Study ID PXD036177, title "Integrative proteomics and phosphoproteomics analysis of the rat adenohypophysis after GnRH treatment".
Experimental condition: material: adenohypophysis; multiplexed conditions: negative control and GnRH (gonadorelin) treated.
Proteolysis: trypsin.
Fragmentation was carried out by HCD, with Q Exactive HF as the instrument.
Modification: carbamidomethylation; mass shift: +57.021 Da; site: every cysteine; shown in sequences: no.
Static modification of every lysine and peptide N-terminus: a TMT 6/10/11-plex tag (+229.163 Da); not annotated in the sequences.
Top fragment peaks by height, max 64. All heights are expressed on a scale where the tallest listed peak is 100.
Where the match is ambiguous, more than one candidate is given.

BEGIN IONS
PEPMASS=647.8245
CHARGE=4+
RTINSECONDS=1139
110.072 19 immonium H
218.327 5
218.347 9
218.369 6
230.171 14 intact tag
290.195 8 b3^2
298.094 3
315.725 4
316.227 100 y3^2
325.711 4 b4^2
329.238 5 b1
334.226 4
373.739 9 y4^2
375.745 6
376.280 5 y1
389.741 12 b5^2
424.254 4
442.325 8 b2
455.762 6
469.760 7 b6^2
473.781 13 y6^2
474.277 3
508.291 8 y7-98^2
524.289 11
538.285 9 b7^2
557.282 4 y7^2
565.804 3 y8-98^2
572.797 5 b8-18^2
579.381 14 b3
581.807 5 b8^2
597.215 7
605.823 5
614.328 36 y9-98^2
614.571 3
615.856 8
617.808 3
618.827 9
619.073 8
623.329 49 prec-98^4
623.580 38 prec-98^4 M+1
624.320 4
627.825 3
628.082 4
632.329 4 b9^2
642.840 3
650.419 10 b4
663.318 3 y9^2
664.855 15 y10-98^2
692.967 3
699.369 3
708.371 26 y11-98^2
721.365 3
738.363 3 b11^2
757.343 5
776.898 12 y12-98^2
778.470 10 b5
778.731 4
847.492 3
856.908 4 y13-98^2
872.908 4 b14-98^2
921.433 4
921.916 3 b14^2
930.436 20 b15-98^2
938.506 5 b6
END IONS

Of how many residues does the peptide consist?
Length: 18 residues.

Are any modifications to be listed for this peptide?
Yes: phosphorylation on S12.

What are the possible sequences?
VLHAQCHSTPDS[Phospho]AEDVRK
How sure: high
Not ruled out: nothing close

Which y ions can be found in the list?
y1, y3, y4, y6, y7 and y9.

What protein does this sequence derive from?
Alpha-2-HS-glycoprotein (Ahsg, P24090), residues 127 to 144.

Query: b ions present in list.
b1, b2, b3, b4, b5, b6, b7, b8, b9, b11 and b14.

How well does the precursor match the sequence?
The computed m/z is 647.8228; the error is therefore +2.7 ppm.